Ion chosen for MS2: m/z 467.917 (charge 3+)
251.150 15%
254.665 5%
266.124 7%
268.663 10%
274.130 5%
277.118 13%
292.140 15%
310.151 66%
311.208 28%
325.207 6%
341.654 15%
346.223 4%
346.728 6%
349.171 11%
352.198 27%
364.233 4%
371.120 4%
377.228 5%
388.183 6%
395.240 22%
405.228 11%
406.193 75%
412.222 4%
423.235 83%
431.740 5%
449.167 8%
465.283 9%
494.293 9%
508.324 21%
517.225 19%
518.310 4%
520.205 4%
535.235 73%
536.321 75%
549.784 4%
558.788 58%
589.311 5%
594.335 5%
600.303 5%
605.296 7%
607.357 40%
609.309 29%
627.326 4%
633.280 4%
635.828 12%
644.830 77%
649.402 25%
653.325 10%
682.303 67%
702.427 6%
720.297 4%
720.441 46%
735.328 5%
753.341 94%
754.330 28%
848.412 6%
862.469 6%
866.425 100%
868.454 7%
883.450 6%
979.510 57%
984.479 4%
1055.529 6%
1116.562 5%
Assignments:
m/z 349.171: y3 +DSK
m/z 406.193: y4 +G
m/z 535.235: y5 +E
m/z 682.303: y6 +F
m/z 341.654: y6++
m/z 753.341: y7 +A
m/z 866.425: y8 +L
m/z 979.510: y9 +I
m/z 1116.562: y10 +H
m/z 558.788: y10++
m/z 609.309: y11++ +T
m/z 644.830: y12++ +A
m/z 423.235: b4
m/z 536.321: b5 +I
m/z 268.663: b5++
m/z 649.402: b6 +L
m/z 325.207: b6++
m/z 720.441: b7 +A
m/z 388.183: y4-H2O
m/z 517.225: y5-H2O
m/z 735.328: y7-H2O
m/z 848.412: y8-H2O
m/z 549.784: y10-H2O++
m/z 600.303: y11-H2O++
m/z 635.828: y12-H2O++
m/z 405.228: b4-H2O
m/z 518.310: b5-H2O
m/z 702.427: b7-H2O
m/z 395.240: a4
m/z 508.324: a5
m/z 251.150: internal HI
m/z 277.118: internal FE
m/z 292.140: internal ATH-H2O
m/z 310.151: internal ATH
m/z 352.198: internal THI
m/z 364.233: internal HIL
m/z 449.167: internal FEGD
m/z 465.283: internal THIL
Call: IATHILAFEGDSK (0.99)
PTMs: none | Theoretical neutral mass: 1400.7300 Da | Explained intensity: 84% | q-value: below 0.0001 | Protein match: Energy-dependent translational throttle protein EttA (mac1, Q1DEU5) | Protein positions: 510-522 | Taxon: Myxococcus xanthus

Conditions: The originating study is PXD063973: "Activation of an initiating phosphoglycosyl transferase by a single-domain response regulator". Organism: Myxococcus xanthus DK 1622. Recorded for this sample: strain: DK1622 background; material: cells. Proteolytic enzyme: trypsin. Fragmentation by HCD; spectra measured on Orbitrap Exploris 480.